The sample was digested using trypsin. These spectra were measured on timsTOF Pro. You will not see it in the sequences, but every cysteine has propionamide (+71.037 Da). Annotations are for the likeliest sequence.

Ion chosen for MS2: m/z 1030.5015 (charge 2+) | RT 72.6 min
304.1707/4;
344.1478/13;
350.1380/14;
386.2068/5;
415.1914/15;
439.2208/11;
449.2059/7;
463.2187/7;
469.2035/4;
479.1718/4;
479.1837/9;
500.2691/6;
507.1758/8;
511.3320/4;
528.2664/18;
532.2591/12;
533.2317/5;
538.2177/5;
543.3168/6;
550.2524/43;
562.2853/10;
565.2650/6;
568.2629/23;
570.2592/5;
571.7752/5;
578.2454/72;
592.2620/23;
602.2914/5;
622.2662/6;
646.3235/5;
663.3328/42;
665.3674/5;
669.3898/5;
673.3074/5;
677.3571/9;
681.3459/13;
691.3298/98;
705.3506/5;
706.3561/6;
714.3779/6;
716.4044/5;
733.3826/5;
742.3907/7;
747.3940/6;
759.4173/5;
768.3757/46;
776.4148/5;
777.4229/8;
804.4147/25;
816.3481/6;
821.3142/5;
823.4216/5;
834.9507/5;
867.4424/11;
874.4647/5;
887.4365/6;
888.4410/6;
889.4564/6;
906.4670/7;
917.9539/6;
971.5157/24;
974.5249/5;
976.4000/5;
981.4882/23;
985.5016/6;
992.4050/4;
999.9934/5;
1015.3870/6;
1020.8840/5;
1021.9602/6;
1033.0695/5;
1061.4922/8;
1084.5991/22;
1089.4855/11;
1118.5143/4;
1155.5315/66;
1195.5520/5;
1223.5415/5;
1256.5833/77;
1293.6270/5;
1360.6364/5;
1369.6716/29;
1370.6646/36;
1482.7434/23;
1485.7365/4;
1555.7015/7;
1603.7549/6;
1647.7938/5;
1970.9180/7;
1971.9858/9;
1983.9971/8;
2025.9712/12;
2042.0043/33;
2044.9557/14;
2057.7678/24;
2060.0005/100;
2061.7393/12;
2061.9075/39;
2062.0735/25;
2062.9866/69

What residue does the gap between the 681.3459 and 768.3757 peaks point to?
gap=87.0298; residue=serine (S); residue mass=87.0320

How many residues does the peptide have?
17 amino acid residues.

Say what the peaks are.
| m/z | ion |
|---|---|
| 439.2208 | y3 +YEK |
| 568.2629 | y4 +E |
| 681.3459 | y5 +L |
| 768.3757 | y6 +S |
| 867.4424 | y7 +V |
| 981.4882 | y8 +N |
| 1155.5315 | y9 +C |
| 1256.5833 | y10 +T |
| 1369.6716 | y11 +L |
| 1482.7434 | y12 +I |
| 823.4216 | y13++ +Y |
| 344.1478 | b3 +VED |
| 578.2454 | b5 +AY |
| 691.3298 | b6 +I |
| 804.4147 | b7 +L |
| 550.2524 | y4-H2O |
| 663.3328 | y5-H2O |
| 673.3074 | b6-H2O |
| 887.4365 | b8-H2O |
| 1061.4922 | b9-H2O |
| 1603.7549 | b14-H2O |
| 776.4148 | a7 |
| 2060.0005 | precursor |
| 463.2187 | DAYI internal |
| 888.4410 | b8-H2O isotope |
| 1370.6646 | y11 isotope |

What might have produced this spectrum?
VEDAYILTCNVSLEYEK
P(correct): 99%

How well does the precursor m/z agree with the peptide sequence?
m/z (calc) = 1030.4983; error = +3.1 ppm.

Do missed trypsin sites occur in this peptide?
No missed sites.